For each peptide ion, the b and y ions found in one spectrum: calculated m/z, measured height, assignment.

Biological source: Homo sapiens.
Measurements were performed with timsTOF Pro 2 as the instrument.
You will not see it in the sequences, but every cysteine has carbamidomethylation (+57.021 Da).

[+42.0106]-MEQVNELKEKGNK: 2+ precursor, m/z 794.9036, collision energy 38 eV
303.10, 999 [b2] | 318.18, 718 [y3] | 431.16, 648 [b3] | 446.27, 300 [y4] |
530.23, 659 [b4] | 575.31, 238 [y5] | 644.27, 328 [b5] | 703.41, 343 [y6] |
773.31, 457 [b6] | 816.49, 359 [y7] | 886.40, 363 [b7] | 945.54, 113 [y8] |
1059.58, 324 [y9] | 1143.54, 343 [b9] | 1158.65, 429 [y10] | 1271.63, 254 [b10] |
1286.71, 261 [y11] | 1328.65, 82 [b11] | 1415.75, 464 [y12] | 1442.69, 203 [b12]

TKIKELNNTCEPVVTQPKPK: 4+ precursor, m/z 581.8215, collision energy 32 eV
230.15, 356 [b2] | 244.17, 500 [y2] | 343.23, 626 [b3] | 372.26, 264 [y3] |
469.31, 545 [y4] | 521.80, 740 [b9++] | 561.83, 522 [y10++] | 597.37, 999 [y5] |
601.81, 810 [b10++] | 666.33, 270 [b11++] | 698.42, 528 [y6] | 764.40, 425 [b13++] |
797.49, 126 [y7] | 827.50, 52 [b7] | 896.56, 379 [y8] | 993.61, 534 [y9] |
1042.59, 132 [b9]

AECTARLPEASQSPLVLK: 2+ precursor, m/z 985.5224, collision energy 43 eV
569.40, 633 [y5] | 689.30, 387 [b6] | 802.39, 408 [b7] | 1028.48, 999 [b9] |
1168.66, 450 [y11] | 1186.55, 443 [b11]

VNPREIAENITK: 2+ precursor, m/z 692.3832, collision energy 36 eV
214.12, 728 [b2] | 248.16, 835 [y2] | 475.29, 999 [y4] | 596.32, 671 [b5] |
604.33, 271 [y5] | 675.37, 435 [y6] | 709.40, 521 [b6] | 780.44, 500 [b7] |
909.48, 663 [b8] | 917.49, 485 [y8] | 1023.52, 806 [b9] | 1136.61, 500 [b10] |
1237.65, 392 [b11] | 1284.69, 492 [y11]

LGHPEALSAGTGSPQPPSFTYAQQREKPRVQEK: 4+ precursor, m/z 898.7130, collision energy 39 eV
308.17, 568 [b3] | 517.77, 593 [b11++] | 546.28, 480 [b12++] | 589.79, 691 [b13++] |
605.30, 426 [b6] | 702.35, 519 [b15++] | 718.39, 181 [b7] | 750.88, 279 [b16++] |
805.42, 607 [b8] | 830.45, 387 [y13++] | 933.48, 358 [b10] | 954.51, 367 [y15++] |
998.02, 407 [y16++] | 1034.53, 54 [b11] | 1046.55, 397 [y17++] | 1091.55, 269 [b12] |
1095.08, 808 [y18++] | 1159.11, 377 [y19++] | 1178.58, 455 [b13] | 1207.63, 999 [y20++] |
1279.66, 426 [y22++] | 1403.69, 176 [b15]